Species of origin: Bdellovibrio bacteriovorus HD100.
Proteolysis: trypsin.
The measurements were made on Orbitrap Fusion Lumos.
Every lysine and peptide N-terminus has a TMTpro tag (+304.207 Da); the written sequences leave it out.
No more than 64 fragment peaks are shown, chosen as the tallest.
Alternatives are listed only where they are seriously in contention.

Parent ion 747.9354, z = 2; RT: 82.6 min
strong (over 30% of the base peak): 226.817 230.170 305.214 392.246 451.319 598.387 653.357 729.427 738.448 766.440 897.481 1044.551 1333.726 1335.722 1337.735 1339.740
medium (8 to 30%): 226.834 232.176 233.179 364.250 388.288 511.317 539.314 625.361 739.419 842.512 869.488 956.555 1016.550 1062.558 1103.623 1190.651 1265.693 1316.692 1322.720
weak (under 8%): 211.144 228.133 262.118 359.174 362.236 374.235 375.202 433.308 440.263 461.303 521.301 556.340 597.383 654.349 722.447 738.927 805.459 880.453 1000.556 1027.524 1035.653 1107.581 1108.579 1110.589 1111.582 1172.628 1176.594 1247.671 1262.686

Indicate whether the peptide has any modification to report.
Modifications to report: none.

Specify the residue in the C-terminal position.
The residue is lysine (K).

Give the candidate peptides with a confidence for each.
1) SFNLMFK [very strong]

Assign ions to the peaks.
228.133 -> internal-NL; 262.118 -> internal-FN; 305.214 -> intact tag; 359.174 -> internal-NLM; 364.250 -> a_1; 375.202 -> internal-FNL; 392.246 -> b_1; 433.308 -> y_1-H2O; 451.319 -> y_1; 511.317 -> a_2; 521.301 -> b_2-H2O; 539.314 -> b_2; 598.387 -> y_2; 625.361 -> a_3; 653.357 -> b_3; 729.427 -> y_3; 738.448 -> a_4; 738.927 -> parent-H2O(2+); 739.419 -> parent-NH3(2+); 766.440 -> b_4; 842.512 -> y_4; 869.488 -> a_5; 880.453 -> b_5-NH3; 897.481 -> b_5; 956.555 -> y_5; 1016.550 -> a_6; 1027.524 -> b_6-NH3; 1044.551 -> b_6; 1103.623 -> y_6